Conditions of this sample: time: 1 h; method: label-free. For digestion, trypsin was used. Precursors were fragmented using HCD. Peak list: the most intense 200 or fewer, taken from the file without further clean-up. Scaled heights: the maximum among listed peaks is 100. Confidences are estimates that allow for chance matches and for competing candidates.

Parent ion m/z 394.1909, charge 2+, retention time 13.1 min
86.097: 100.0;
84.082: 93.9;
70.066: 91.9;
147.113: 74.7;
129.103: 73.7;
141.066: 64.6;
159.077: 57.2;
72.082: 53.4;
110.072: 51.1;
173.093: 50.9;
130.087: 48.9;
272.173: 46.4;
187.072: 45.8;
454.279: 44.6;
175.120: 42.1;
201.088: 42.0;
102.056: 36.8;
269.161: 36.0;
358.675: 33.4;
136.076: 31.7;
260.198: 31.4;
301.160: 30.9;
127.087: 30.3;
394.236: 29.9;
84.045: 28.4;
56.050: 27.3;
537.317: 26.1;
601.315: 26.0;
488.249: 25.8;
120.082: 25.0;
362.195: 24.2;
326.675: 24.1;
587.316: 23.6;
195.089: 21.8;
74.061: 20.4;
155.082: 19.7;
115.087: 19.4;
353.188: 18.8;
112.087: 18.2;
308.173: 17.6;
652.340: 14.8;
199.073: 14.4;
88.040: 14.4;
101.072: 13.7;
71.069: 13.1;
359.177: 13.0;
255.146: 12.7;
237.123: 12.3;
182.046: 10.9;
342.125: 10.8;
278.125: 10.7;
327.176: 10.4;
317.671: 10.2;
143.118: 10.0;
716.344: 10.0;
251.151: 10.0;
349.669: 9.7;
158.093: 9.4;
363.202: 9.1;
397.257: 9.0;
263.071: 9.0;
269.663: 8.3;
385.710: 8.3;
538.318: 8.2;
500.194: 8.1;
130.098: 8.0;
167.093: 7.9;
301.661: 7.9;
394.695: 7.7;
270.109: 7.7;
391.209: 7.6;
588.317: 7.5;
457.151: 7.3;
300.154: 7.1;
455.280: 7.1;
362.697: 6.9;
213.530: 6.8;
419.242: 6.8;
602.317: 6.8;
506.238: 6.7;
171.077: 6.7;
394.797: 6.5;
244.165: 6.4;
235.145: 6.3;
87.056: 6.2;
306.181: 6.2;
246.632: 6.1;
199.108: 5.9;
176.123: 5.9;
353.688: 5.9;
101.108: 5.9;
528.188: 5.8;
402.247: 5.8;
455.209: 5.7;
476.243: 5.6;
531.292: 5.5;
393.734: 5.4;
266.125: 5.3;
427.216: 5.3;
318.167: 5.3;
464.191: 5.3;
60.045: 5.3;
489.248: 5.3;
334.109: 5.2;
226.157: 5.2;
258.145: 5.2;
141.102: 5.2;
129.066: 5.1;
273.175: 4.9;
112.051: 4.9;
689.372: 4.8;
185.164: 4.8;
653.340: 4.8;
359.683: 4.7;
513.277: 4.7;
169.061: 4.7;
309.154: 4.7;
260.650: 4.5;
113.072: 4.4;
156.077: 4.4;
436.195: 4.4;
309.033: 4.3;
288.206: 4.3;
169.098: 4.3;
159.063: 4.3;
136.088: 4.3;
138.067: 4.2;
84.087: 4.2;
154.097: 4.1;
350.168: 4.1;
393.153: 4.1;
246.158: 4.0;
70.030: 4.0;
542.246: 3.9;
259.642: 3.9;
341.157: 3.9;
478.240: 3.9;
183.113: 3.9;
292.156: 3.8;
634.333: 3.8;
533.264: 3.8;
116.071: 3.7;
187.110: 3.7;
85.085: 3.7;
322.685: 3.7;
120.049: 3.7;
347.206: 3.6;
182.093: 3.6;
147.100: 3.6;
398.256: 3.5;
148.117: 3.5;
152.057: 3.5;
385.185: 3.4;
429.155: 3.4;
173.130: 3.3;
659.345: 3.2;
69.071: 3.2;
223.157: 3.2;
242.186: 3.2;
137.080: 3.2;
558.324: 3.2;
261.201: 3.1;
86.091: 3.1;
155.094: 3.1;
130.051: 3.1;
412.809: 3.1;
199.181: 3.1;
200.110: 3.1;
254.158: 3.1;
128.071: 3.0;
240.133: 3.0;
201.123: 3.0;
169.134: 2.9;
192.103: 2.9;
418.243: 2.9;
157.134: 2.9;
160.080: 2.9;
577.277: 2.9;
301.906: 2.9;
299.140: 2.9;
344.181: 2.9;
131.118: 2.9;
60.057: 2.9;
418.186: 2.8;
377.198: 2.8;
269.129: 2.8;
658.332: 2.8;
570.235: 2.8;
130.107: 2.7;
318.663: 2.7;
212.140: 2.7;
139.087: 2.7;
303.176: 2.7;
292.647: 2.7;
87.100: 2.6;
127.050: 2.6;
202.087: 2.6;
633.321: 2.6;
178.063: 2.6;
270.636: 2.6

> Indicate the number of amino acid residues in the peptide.
It has 7 residues.

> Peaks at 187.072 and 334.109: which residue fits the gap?
It works out to 147.037, which fits methionine (M) with oxidation (residue mass 147.035).

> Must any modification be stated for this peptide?
Yes. To be listed: oxidation on M3.

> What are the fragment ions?
84.082 -> Imm-K-NH3 | 85.085 -> Imm-K-NH3 isotope | 86.097 -> Imm-L/I | 87.100 -> Imm-L/I isotope | 88.040 -> Imm-D | 101.108 -> Imm-K | 110.072 -> Imm-H | 129.103 -> y1-H2O | 130.087 -> y1-NH3 | 147.113 -> y1 | 148.117 -> y1 isotope | 159.077 -> a2 | 160.080 -> a2 isotope | 169.061 -> b2-H2O | 187.072 -> b2 | 242.186 -> y2-H2O | 260.198 -> y2 | 261.201 -> y2 isotope | 269.161 -> y5-CH4SO++ | 269.663 -> y5-CH4SO++ isotope | 270.109 -> b3-CH4SO | 292.647 -> y5-NH3++ | 301.160 -> y5++ | 301.661 -> y5++ isotope | 308.173 -> internal GHL | 326.675 -> y6-CH4SO++ | 327.176 -> y6-CH4SO++ isotope | 334.109 -> b3 | 342.125 -> internal M(ox)GH | 349.669 -> y6-H2O++ | 350.168 -> y6-H2O++ isotope | 358.675 -> y6++ | 359.177 -> y6++ isotope | 362.195 -> prec-CH4SO++ | 362.697 -> prec-CH4SO++ isotope | 385.185 -> prec-H2O++ | 397.257 -> y3 | 454.279 -> y4 | 455.209 -> internal M(ox)GHL | 455.280 -> y4 isotope | 457.151 -> internal DM(ox)GH | 464.191 -> b5-CH4SO | 500.194 -> a5 | 528.188 -> b5 | 537.317 -> y5-CH4SO | 538.318 -> y5-CH4SO isotope | 577.277 -> b6-CH4SO | 601.315 -> y5 | 602.317 -> y5 isotope | 652.340 -> y6-CH4SO | 653.340 -> y6-CH4SO isotope | 716.344 -> y6

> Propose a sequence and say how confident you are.
- ADM(ox)GHLK (prob. 0.99)

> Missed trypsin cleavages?
Count: 0.

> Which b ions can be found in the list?
b2, b3 and b5.

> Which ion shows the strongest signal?
m/z 86.097 corresponds to Imm-L/I, i.e. the immonium ion of leucine or isoleucine.

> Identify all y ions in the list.
y1, y2, y3, y4, y5 and y6.